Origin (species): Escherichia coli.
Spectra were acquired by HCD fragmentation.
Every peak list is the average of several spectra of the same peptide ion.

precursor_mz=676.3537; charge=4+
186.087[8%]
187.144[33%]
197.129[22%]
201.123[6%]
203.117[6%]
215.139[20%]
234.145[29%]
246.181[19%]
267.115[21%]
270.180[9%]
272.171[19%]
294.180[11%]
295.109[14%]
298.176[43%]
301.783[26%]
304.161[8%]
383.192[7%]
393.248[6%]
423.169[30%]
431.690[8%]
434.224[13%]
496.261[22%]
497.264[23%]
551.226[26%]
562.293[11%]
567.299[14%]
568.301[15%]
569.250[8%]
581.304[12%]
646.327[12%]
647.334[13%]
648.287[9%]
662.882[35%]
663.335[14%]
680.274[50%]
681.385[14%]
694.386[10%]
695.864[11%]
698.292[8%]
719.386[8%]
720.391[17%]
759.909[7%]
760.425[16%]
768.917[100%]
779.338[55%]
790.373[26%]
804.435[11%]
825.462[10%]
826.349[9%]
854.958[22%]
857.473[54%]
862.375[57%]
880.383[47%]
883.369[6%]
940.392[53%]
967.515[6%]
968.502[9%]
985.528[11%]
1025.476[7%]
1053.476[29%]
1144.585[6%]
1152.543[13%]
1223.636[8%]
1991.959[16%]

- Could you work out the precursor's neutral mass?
  In daltons, 2701.386, from (m/z − 1.00728) × 4.

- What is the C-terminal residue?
  Lysine, K.

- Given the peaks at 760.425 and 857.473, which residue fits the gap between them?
  The two peaks differ by 97.048; this matches proline (P), residue mass 97.053.

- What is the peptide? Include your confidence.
  MAQHTEQGGIVILTTHQPLNVAESK - very strong

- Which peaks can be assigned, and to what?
  234.145 (y2+), 434.224 (y4+), 647.334 (y6+), 760.425 (y7+), 857.473 (y8+), 985.528 (y9+), 1223.636 (y11+), 719.386 (y13++), 825.462 (y15++), 569.250 (b5+), 698.292 (b6+), 826.349 (b7+), 883.369 (b8+), 940.392 (b9+), 1053.476 (b10+), 1152.543 (b11+), 967.515 (y9-H2O+), 968.502 (y9-NH3+), 1025.476 (a10+), 270.180 (internal-GIV)

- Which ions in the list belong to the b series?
  b5, b6, b7, b8, b9, b10 and b11.